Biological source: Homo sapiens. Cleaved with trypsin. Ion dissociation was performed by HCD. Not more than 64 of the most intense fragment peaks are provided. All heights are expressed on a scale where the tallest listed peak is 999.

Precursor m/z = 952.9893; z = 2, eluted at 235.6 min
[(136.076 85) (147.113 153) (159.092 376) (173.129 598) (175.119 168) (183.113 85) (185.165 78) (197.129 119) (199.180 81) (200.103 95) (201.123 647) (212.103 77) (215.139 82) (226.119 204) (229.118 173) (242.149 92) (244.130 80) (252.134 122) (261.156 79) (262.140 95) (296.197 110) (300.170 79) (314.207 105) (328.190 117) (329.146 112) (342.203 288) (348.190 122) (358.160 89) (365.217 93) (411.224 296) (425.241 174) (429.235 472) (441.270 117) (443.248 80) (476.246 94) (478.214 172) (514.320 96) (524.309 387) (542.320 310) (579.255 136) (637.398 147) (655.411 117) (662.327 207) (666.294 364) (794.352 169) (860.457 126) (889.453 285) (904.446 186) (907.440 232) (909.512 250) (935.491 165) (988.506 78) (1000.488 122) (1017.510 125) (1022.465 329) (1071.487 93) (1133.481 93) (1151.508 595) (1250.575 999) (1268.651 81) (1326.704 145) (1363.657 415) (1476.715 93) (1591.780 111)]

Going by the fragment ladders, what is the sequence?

The 2+ precursor ion, m/z 952.9893, has neutral mass 1903.964 Da.

y series, reading in from the C-terminus, initial value water plus a proton (19.018):
y1 147.113: +128.095 = K
y2 262.140: +115.027 = D
y4 478.214: +216.074 = perhaps D + T, or E + S (order unknown)
y6 666.294: +188.080 = perhaps G + M, or S + T (order unknown)
y7 794.352: +128.058 = Q
y8 907.440: +113.088 = L/I
y9 1022.465: +115.025 = D
y10 1151.508: +129.043 = E
y11 1250.575: +99.067 = V
y12 1363.657: +113.082 = L/I
y14 1591.780: +228.123 = perhaps D + L/I, or E + V (order unknown)
Last y -> MH+ (whole peptide): 313.19 = a stretch that the mass alone does not identify

Reading from the N-terminal end, the b series starts at a proton (1.007):
b2 201.123: +200.116 = perhaps L/I + S, or T + V (order unknown)
b3 314.207: +113.084 = L/I
b4 429.235: +115.028 = D
b5 542.320: +113.085 = L/I
b? 1326.704: +784.384 = a stretch that the mass alone does not identify

From b 1326.704, y 666.294 and the neutral mass: 87.02 = S
From b 1326.704, y 478.214 and the neutral mass: 101.06 = T

Together the steps give [gap 200.116]LDLLVEDLQST[gap 216.074]DK, with each open stretch written as its mass. Any L could be I.

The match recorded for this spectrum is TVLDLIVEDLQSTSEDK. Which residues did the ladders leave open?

TV weighs 200.116, for the gap of 200.116.
SE weighs 216.075, for the gap of 216.074.
Whole peptide: calculated 1903.963 Da, measured 1903.964.

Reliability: firm
Annotation:
| m/z | ion |
|---|---|
| 147.113 | y1 |
| 262.140 | y2 |
| 478.214 | y4 |
| 666.294 | y6 |
| 794.352 | y7 |
| 907.440 | y8 |
| 1022.465 | y9 |
| 1151.508 | y10 |
| 1250.575 | y11 |
| 1363.657 | y12 |
| 1591.780 | y14 |
| 201.123 | b2 |
| 314.207 | b3 |
| 429.235 | b4 |
| 542.320 | b5 |
| 1326.704 | b12 |
| 244.130 | y2-18 |
| 183.113 | b2-18 |
| 296.197 | b3-18 |
| 411.224 | b4-18 |
| 524.309 | b5-18 |
| 637.398 | b6-18 |
| 173.129 | a2 |
| 514.320 | a5 |
| 229.118 | int(LD) |
| 242.149 | int(LQ) |
| 328.190 | int(VLD) |
| 342.203 | int(LDL) |
| 358.160 | int(EDL) |
| 441.270 | int(VLDL) |